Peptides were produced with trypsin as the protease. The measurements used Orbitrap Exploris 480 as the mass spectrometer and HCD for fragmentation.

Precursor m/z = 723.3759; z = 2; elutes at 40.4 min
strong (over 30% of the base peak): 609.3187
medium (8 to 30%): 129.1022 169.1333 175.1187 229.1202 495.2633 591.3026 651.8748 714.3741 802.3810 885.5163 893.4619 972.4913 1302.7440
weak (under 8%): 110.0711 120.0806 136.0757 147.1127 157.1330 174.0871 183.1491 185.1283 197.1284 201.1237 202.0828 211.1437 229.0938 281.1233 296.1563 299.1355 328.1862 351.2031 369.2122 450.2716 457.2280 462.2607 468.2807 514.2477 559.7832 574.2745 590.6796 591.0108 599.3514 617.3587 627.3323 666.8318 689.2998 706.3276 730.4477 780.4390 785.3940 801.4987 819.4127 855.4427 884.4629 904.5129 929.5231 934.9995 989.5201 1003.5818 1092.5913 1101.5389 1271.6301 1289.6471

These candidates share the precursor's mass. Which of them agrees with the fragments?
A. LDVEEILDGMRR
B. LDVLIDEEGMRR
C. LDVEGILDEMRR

Candidate C: LDVEGILDEMRR. Match counts for b and y ions: 11 for A, 8 for B and 17 for C.

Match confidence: near certain, 99%
Peak labels: {"175.1187": "y1", "462.2607": "y3", "591.3026": "y4", "706.3276": "y5", "819.4127": "y6", "989.5201": "y8", "495.2633": "y8++", "559.7832": "y9++", "609.3187": "y10++", "666.8318": "y11++", "229.1202": "b2", "328.1862": "b3", "457.2280": "b4", "514.2477": "b5", "627.3323": "b6", "855.4427": "b8", "1271.6301": "b11", "574.2745": "y4-NH3", "689.2998": "y5-NH3", "802.3810": "y6-NH3", "972.4913": "y8-NH3", "1101.5389": "y9-NH3", "201.1237": "a2", "714.3741": "prec-H2O++"}